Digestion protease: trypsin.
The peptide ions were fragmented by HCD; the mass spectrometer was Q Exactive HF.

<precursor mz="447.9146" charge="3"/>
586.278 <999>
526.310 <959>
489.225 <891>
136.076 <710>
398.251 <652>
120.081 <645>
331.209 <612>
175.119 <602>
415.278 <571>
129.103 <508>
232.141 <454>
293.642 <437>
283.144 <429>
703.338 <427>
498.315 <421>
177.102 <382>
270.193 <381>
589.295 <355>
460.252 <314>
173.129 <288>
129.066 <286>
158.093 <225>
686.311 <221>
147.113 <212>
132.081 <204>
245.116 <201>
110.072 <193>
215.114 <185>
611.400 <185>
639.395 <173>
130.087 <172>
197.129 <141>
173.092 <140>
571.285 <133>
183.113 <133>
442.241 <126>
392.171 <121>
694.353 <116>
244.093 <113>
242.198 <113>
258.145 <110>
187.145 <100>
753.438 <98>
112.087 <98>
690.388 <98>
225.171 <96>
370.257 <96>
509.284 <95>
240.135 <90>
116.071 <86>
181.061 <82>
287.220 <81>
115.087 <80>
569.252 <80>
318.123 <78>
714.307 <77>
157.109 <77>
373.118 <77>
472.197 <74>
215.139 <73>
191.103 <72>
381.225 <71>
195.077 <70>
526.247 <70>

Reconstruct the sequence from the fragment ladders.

With a charge of 3+, the precursor at m/z 447.9146 amounts to 1340.722 Da as a neutral molecule.

y ladder (C-terminus first), start = water + proton (19.018):
y1 175.119: +156.101 = R
y2 232.141: +57.022 = G
y3 331.209: +99.068 = V
y4 460.252: +129.043 = E
y5 589.295: +129.043 = E
y6 703.338: +114.043 = N
The gap from the last y ion to the whole peptide (MH+) is 638.39, which corresponds to an open gap

b-ion ladder, read starting at the N-terminus, from a single proton (1.007):
b2 270.193: +269.186 = a gap that may be L/I + R (this step gives no order)
b3 398.251: +128.058 = Q
b4 526.310: +128.059 = Q
b5 639.395: +113.085 = L/I
b6 753.438: +114.043 = N

Combined: [269.186 Da]QQLNEEVGR. These steps give only the mass of each gap. Mass does not tell L from I, so L stands for either.

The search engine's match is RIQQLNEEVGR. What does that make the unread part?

269.186 = RI (calculated 269.185)
Whole peptide: calculated 1340.716 Da, measured 1340.722.

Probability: 0.99
Ion assignments:
112.087 R-NH3 immonium
157.109 y1-H2O+
158.093 y1-NH3+
175.119 y1+
215.114 y2-NH3+
232.141 y2+
242.198 a2+
270.193 b2+
331.209 y3+
370.257 a3+
381.225 b3-NH3+
398.251 b3+
442.241 precursor-NH3+++
460.252 y4+
498.315 a4+
509.284 b4-NH3+
526.310 b4+
571.285 y5-H2O+
589.295 y5+
611.400 a5+
639.395 b5+
686.311 y6-NH3+
703.338 y6+
753.438 b6+